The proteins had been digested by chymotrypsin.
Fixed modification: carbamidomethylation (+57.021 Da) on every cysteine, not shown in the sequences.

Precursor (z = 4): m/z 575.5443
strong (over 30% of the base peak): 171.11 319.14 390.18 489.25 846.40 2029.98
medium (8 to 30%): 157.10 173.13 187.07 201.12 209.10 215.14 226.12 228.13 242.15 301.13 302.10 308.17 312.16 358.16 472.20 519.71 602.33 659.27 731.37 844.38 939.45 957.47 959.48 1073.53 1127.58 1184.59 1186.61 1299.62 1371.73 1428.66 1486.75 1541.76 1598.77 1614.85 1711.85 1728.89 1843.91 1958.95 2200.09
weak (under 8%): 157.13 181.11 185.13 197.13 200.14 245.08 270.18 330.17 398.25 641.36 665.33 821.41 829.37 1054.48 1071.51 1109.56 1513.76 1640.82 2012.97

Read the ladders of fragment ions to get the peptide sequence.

The neutral mass calculated from the precursor m/z 575.5443 and charge 4+ is 2298.148 Da.

From a start of water plus a proton (19.018), the y ions read from the C-terminal end:
y2 319.14: +300.12 = a gap that could be H + Y, or N + W
y3 390.18: +71.04 = A
y4 489.25: +99.07 = V
y5 602.33: +113.08 = L/I
y6 731.37: +129.04 = E
y7 846.40: +115.03 = D
y8 959.48: +113.08 = L/I
y9 1073.53: +114.05 = N
y10 1186.61: +113.08 = L/I
y12 1371.73: +185.12 = a gap that could be G + K
y13 1486.75: +115.02 = D
y14 1614.85: +128.10 = K
y15 1728.89: +114.04 = N
y16 1843.91: +115.02 = D
y17 1958.95: +115.04 = D
y18 2029.98: +71.03 = A
y20 2200.09: +170.11 = a gap that could be A + V, or G + L/I
Going from the last y ion to the whole peptide (MH+): 99.07 = V

b ladder, starting at 1.007 for a proton, read from the N-terminus:
b 157.10: +156.09 = a gap that could be R, or G + V
b 270.18: +113.08 = L/I

The complement of y 2200.09 lies 57.03 from b 157.10: G

Together the steps give VGLADDNKD[185.12 Da]LNLDELVA[300.12 Da], with each open stretch written as its mass. Read L as L or I.

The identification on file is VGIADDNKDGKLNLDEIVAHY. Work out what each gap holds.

Gap 185.12 -> GK (185.116)
Gap 300.12 -> HY (300.122)
The whole peptide comes to 2298.149 Da, against 2298.148 measured.

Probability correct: 99%
Peak annotations: 157.10 b2, 157.13 internal IA-CO, 171.11 internal GI, 181.11 internal AH-CO, 185.13 internal IA, 187.07 internal AD, 200.14 internal LN-CO, 209.10 internal AH, 228.13 internal LN, 242.15 internal GIA, 245.08 internal DE, 270.18 b3, 301.13 y2-H2O, 302.10 internal ADD, 308.17 internal VAH, 319.14 y2, 358.16 internal LDE, 390.18 y3, 472.20 internal NLDE, 489.25 y4, 602.33 y5, 731.37 y6, 846.40 y7, 959.48 y8, 1073.53 y9, 1186.61 y10, 1371.73 y12, 1486.75 y13, 1614.85 y14, 1711.85 y15-NH3, 1728.89 y15, 1843.91 y16, 1958.95 y17, 2012.97 y18-NH3, 2029.98 y18, 2200.09 y20